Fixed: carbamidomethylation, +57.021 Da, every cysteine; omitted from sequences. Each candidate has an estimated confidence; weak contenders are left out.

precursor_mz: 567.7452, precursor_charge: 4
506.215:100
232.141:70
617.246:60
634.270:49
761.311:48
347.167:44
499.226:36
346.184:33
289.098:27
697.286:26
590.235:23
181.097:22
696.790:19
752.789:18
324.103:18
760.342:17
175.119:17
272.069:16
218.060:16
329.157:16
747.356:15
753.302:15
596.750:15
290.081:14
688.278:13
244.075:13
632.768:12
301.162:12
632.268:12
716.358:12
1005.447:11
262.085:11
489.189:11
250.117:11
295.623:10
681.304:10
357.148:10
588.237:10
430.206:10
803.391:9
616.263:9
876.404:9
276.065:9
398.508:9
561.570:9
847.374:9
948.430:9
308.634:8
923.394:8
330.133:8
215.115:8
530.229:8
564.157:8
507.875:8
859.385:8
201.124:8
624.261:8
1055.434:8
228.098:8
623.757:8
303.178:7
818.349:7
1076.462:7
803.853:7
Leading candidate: CGACDKTVYHAEEIQCNGR
Chance of being right: 99%
Modifications: only the fixed ones
Precursor error: -0.0 ppm
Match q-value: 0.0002
Neutral mass: 2266.952 Da
Stretches of unproven order: C1-G2, C4-D5, K6-Y9
Fragment matches:
y(4)+: 506.215
y(2)+: 232.141
y(5)-NH3+: 617.246
y(5)+: 634.270
b(13)++: 761.311
y(3)+: 346.184
b(3)+: 289.098
b(12)++ 13C: 697.286
b(12)++: 696.790
b(13)-NH3++: 752.789
y(1)+: 175.119
b(2)+: 218.060
y(3)-NH3+: 329.157
y(6)+: 747.356
b(10)++: 596.750
b(12)-NH3++: 688.278
b(11)++ 13C: 632.768
b(11)++: 632.268
y(8)+: 1005.447
y(4)-NH3+: 489.189
b(10)-NH3++: 588.237
y(7)+: 876.404
int CD: 276.065
int AEE: 330.133
y(2)-NH3+: 215.115
y(9)-NH3++: 530.229
b(5)+: 564.157
b(13)+++: 507.875
y(7)-NH3+: 859.385
int TV: 201.124
b(11)-NH3++ 13C: 624.261
b(9)+: 1055.434
b(11)-NH3++: 623.757

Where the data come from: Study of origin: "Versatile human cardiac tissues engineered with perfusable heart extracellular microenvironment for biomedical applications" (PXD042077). Organism of origin: Sus scrofa domesticus. Digested with trypsin. Recorded with HCD fragmentation (instrument: Q Exactive HF).